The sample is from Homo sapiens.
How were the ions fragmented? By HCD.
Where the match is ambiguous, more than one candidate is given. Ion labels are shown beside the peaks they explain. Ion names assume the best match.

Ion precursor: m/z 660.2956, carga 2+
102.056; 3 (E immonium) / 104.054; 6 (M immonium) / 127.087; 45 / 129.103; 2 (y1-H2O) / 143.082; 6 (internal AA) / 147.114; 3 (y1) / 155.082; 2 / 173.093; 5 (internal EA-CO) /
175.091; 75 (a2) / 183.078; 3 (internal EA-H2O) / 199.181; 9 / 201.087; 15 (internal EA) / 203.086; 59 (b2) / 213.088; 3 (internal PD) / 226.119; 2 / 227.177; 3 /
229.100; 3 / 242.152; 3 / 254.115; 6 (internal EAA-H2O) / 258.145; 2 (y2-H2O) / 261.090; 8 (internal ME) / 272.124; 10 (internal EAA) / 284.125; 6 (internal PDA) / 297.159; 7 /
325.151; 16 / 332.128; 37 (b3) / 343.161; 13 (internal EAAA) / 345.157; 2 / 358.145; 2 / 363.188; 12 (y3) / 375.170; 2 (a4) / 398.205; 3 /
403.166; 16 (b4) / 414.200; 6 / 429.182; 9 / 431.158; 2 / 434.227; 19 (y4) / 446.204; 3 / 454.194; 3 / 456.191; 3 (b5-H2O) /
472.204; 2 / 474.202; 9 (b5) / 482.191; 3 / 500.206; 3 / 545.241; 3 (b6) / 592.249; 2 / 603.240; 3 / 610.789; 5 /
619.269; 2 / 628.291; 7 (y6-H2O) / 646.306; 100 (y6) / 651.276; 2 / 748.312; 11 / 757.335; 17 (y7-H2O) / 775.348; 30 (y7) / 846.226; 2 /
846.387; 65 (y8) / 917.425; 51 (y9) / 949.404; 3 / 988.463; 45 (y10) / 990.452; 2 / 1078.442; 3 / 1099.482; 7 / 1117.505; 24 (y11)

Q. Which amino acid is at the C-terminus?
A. K = lysine.

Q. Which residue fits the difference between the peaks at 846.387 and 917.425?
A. The residue matching the gap of 71.038 is alanine (A), residue mass 71.037.

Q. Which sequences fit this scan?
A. AMEAAAEPDASEK
Assignment confidence: 99%

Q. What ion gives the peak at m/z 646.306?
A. Ion y6 is the peak at m/z 646.306: the last 6 residues (PDASEK), charge 1+.

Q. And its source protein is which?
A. Heterogeneous nuclear ribonucleoprotein U-like protein 2 (HNRNPUL2, Q1KMD3), residues 118 to 130.

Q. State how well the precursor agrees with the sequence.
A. We calculate m/z 660.2928, so the error is +4.2 ppm.